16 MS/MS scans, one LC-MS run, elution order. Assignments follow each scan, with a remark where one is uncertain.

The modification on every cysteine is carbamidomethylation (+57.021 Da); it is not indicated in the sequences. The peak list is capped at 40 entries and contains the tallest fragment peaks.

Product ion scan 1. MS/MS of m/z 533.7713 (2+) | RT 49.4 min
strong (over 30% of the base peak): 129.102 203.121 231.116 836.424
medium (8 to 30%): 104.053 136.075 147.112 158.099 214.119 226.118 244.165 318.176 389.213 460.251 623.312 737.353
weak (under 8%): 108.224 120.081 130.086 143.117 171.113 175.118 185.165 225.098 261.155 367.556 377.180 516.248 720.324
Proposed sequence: MVVNYAAGNK 0.99
What each peak is: 147.112 is y(1); 261.155 is y(2); 318.176 is y(3); 389.213 is y(4); 460.251 is y(5); 623.312 is y(6); 737.353 is y(7); 836.424 is y(8); 231.116 is b(2); 129.102 is y(1)-H2O; 130.086 is y(1)-NH3; 720.324 is y(7)-NH3; 203.121 is a(2); 214.119 is int(VN); 377.180 is int(VNY); 104.053 is M immonium; 136.075 is Y immonium

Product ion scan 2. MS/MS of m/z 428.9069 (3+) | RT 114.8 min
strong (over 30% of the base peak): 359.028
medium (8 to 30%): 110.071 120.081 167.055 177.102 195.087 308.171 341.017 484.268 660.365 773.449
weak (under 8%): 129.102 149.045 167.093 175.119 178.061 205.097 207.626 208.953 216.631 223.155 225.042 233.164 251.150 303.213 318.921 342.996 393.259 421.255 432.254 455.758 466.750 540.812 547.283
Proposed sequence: GFIGHILDEKR 0.99
What each peak is: 175.119 is y(1); 303.213 is y(2); 432.254 is y(3); 216.631 is y(3)++; 547.283 is y(4); 660.365 is y(5); 773.449 is y(6); 455.758 is y(7)++; 484.268 is y(8)++; 540.812 is y(9)++; 205.097 is b(2); 207.626 is y(3)-H2O++; 177.102 is a(2); 167.093 is int(GH-CO); 195.087 is int(GH); 223.155 is int(HI-CO); 251.150 is int(HI); 308.171 is int(IGH); 421.255 is int(IGHI); 110.071 is H immonium; 120.081 is F immonium

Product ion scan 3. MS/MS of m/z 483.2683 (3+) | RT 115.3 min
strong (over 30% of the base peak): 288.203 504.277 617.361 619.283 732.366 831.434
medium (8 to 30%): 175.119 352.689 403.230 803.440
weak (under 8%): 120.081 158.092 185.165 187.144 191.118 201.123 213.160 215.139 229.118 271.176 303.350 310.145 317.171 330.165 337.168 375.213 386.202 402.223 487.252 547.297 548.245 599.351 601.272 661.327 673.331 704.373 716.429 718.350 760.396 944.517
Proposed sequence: no confident match

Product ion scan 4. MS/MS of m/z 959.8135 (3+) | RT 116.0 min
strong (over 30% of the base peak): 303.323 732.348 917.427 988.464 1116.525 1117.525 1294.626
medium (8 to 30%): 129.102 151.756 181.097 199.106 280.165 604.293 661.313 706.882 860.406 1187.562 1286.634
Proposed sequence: LFEEKFDVSAQPTVVAGAAGGAAGGAGEE[+14.0157]K 0.20 / LFEEKFDVSAQPTVVAGAAGGAAGGAGE[+14.0157]EK 0.20
What each peak is, taking the likeliest candidate: 604.293 is y(6); 661.313 is y(7); 732.348 is y(8); 860.406 is y(10); 917.427 is y(11); 988.464 is y(12); 1116.525 is y(14); 1187.562 is y(15); 1286.634 is y(16); 1294.626 is b(11); 129.102 is y(1)-H2O; 181.097 is int(PT-H2O); 199.106 is int(PT); 1117.525 is y(14) M+1

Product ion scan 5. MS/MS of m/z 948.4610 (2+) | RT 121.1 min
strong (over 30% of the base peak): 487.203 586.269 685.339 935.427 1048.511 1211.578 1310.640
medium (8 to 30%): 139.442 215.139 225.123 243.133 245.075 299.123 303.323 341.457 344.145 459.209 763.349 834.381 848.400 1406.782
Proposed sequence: [+42.0106]-VTDEVVYLTATQEEEK 0.90
What each peak is: 763.349 is y(6); 834.381 is y(7); 935.427 is y(8); 1048.511 is y(9); 1211.578 is y(10); 1310.640 is y(11); 243.133 is b(2); 487.203 is b(4); 586.269 is b(5); 685.339 is b(6); 848.400 is b(7); 459.209 is y(8)-H2O++; 225.123 is b(2)-H2O; 215.139 is a(2); 245.075 is int(DE); 344.145 is int(DEV)

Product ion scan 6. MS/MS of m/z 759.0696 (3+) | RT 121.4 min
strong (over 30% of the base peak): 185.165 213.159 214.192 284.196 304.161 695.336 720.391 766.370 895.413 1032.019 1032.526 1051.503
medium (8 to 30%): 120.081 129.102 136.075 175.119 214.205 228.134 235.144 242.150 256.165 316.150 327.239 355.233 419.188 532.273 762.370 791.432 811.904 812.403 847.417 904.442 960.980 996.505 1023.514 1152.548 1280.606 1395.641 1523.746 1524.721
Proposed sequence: unassigned

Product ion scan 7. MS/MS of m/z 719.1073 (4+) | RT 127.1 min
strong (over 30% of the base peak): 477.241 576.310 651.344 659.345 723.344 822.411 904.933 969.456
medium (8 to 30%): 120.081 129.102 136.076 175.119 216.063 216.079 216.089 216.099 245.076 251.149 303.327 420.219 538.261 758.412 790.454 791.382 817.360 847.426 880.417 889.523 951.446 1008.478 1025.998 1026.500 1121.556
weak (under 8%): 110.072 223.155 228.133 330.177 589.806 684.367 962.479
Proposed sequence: HIDTALEDAGLSKDEIDEIVMVGGSTR with an M+2 precursor 0.90
What each peak is: 175.119 is y(1); 420.219 is y(4); 477.241 is y(5); 576.310 is y(6); 251.149 is b(2); 538.261 is b(5); 651.344 is b(6); 223.155 is a(2); 110.072 is H immonium

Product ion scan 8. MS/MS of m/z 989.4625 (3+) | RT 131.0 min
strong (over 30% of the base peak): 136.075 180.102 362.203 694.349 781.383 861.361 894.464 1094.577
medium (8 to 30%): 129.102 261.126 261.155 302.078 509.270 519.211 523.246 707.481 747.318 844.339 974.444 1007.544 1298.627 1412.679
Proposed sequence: LM[+15.9949]EELDNIAGTTSYN[+0.9840]GMTLLSGQFTNK with an M+1 precursor 0.90
What each peak is: 261.155 is y(2); 362.203 is y(3); 509.270 is y(4); 694.349 is y(6); 781.383 is y(7); 894.464 is y(8); 1007.544 is y(9); 261.126 is b(2); 519.211 is b(4); 747.318 is b(6); 861.361 is b(7); 974.444 is b(8); 129.102 is y(1)-H2O; 844.339 is b(7)-NH3; 136.075 is Y immonium

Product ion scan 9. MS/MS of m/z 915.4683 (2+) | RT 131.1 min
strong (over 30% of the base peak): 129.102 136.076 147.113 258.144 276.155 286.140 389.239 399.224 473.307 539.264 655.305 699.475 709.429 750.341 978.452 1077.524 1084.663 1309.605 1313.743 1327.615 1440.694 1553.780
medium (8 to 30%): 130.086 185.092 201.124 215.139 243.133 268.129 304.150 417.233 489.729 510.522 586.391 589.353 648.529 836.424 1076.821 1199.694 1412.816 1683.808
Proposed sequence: SLRDYDIDVYSIIEK with an M+1 precursor 0.99
What each peak is: 147.113 is y(1); 276.155 is y(2); 389.239 is y(3); 589.353 is y(5); 201.124 is b(2); 750.341 is b(6); 978.452 is b(8); 489.729 is b(8)++; 1077.524 is b(9); 539.264 is b(9)++; 1327.615 is b(11); 1440.694 is b(12); 1553.780 is b(13); 129.102 is y(1)-H2O; 130.086 is y(1)-NH3; 258.144 is y(2)-H2O; 1309.605 is b(11)-H2O; 655.305 is b(11)-H2O++; 215.139 is int(IE-CO); 243.133 is int(IE); 136.076 is Y immonium

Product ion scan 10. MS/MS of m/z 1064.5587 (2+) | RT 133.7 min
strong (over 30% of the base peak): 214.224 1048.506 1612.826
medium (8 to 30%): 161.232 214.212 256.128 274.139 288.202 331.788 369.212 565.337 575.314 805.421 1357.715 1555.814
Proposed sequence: TATIQGPTPLVGADVMATDLR with an M+1 precursor 0.90
What each peak is: 288.202 is y(2); 575.314 is y(5); 805.421 is y(7); 1048.506 is y(10); 1357.715 is y(13); 1555.814 is y(15); 1612.826 is y(16); 274.139 is b(3); 256.128 is b(3)-H2O; 369.212 is b(4)-H2O; 565.337 is int(PTPLVG)

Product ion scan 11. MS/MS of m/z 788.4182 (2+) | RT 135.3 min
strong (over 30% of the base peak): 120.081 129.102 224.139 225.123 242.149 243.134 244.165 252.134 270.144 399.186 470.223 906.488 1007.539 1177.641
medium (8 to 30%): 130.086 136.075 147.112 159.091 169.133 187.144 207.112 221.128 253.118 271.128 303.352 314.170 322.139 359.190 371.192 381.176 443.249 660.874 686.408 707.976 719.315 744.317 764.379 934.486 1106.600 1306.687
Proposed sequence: [+42.0106]-NLEAVTGYLTIDPK 0.65
What each peak is: 147.112 is y(1); 244.165 is y(2); 359.190 is y(3); 686.408 is y(6); 906.488 is y(8); 1007.539 is y(9); 1106.600 is y(10); 1177.641 is y(11); 1306.687 is y(12); 270.144 is b(2); 399.186 is b(3); 470.223 is b(4); 129.102 is y(1)-H2O; 130.086 is y(1)-NH3; 252.134 is b(2)-H2O; 253.118 is b(2)-NH3; 381.176 is b(3)-H2O; 242.149 is a(2); 371.192 is a(3); 225.123 is int(LE-H2O); 243.134 is int(LE); 314.170 is int(LEA); 322.139 is int(TGY); 443.249 is int(LTID); 136.075 is Y immonium

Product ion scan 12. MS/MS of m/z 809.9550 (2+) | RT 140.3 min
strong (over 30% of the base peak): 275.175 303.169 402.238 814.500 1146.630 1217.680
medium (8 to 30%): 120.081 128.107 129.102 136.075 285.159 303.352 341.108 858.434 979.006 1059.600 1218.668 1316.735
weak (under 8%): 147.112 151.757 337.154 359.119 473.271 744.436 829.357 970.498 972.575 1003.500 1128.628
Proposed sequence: [+42.0106]-IFVASSGTPTTIAALK 0.85
What each peak is: 147.112 is y(1); 814.500 is y(8); 972.575 is y(10); 1059.600 is y(11); 1146.630 is y(12); 1217.680 is y(13); 1316.735 is y(14); 303.169 is b(2); 402.238 is b(3); 473.271 is b(4); 1003.500 is b(10); 129.102 is y(1)-H2O; 1128.628 is y(12)-H2O; 285.159 is b(2)-H2O; 128.107 is a(1); 275.175 is a(2); 120.081 is F immonium

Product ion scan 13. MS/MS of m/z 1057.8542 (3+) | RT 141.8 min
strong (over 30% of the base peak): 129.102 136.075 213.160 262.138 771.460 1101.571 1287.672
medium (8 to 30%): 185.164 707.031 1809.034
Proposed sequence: IVYNEDELKAYMDEAVSVSNESPVLIDK with an M+1 precursor 0.60
What each peak is: 262.138 is y(2); 771.460 is y(7); 1101.571 is y(10); 1287.672 is y(12); 213.160 is b(2); 129.102 is y(1)-H2O; 185.164 is a(2); 136.075 is Y immonium

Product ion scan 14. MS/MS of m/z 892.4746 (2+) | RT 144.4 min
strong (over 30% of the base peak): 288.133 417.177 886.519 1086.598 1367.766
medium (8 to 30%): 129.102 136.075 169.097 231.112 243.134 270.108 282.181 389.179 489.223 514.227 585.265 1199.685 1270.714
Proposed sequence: [+26.0157]-FGGEPAIAEPMLVGITR 0.40
What each peak is: 886.519 is y(8); 1086.598 is y(10); 1199.685 is y(11); 1270.714 is y(12); 1367.766 is y(13); 231.112 is b(2); 288.133 is b(3); 417.177 is b(4); 514.227 is b(5); 585.265 is b(6); 389.179 is a(4); 169.097 is int(PA); 282.181 is int(PAI)

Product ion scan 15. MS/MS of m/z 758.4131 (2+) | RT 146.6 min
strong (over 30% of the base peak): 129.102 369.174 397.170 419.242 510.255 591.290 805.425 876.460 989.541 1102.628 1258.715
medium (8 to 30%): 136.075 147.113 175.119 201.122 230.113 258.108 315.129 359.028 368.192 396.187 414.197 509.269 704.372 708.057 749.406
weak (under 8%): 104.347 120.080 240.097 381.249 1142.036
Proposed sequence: not identified

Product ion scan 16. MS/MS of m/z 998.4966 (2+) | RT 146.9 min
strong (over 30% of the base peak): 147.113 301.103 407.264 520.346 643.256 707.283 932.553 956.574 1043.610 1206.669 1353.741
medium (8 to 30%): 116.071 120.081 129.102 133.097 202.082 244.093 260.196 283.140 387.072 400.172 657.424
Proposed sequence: [+42.0106]-EEVNEFYSGEIGAIVGLK 0.90
What each peak is: 147.113 is y(1); 260.196 is y(2); 657.424 is y(7); 956.574 is y(10); 1043.610 is y(11); 1206.669 is y(12); 1353.741 is y(13); 301.103 is b(2); 400.172 is b(3); 643.256 is b(5); 129.102 is y(1)-H2O; 244.093 is int(NE); 120.081 is F immonium

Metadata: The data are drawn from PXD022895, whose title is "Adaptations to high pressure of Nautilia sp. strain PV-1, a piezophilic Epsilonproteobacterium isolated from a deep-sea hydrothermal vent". Sampled organism(s): Nautilia sp. PV-1. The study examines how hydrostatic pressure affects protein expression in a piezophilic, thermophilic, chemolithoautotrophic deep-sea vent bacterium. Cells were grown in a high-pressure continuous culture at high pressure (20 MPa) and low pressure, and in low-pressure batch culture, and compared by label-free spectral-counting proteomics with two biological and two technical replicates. Sample details: strain: PV-1; material: cells; genome: NZ_CP026530. Digestion protease: trypsin. Spectra from Q Exactive HF.